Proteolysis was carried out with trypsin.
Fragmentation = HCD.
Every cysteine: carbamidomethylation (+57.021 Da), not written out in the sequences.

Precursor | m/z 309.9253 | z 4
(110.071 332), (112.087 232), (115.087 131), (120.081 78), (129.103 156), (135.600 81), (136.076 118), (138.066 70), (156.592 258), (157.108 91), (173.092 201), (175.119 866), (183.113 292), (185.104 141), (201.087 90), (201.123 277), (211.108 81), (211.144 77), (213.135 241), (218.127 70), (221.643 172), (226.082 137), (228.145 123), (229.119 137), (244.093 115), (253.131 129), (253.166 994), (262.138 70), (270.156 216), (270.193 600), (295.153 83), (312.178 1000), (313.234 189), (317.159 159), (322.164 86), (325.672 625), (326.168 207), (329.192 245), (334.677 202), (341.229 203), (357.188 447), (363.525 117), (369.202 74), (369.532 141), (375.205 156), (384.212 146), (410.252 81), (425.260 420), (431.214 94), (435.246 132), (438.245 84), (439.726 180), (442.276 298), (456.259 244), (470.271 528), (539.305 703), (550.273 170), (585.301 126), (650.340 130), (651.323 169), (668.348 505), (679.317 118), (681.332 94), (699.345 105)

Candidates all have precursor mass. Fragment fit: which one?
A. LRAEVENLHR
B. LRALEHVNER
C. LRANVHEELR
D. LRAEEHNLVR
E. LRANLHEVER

A, LRAEVENLHR. A count of matched b and y ions gives 15 for A, 6 for B, 5 for C, 7 for D and 5 for E.

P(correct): 0.99
Assignments:
175.12 y1
312.18 y2
156.59 y2++
425.26 y3
213.14 y3++
539.31 y4
270.16 y4++
668.35 y5
334.68 y5++
384.21 y6++
375.21 y9+++
270.19 b2
135.60 b2++
341.23 b3
470.27 b4
157.11 y1-H2O
295.15 y2-NH3
650.34 y5-H2O
651.32 y5-NH3
325.67 y5-H2O++
326.17 y5-NH3++
439.73 y7-H2O++
253.17 b2-NH3
313.23 a3
442.28 a4
173.09 internal-AE-CO
201.09 internal-AE
201.12 internal-EV-CO
211.11 internal-EV-H2O
226.08 internal-EN-H2O
228.15 internal-RA
229.12 internal-EV
244.09 internal-EN
357.19 internal-RAE
456.26 internal-RAEV
110.07 imm(H)
112.09 imm(R-NH3)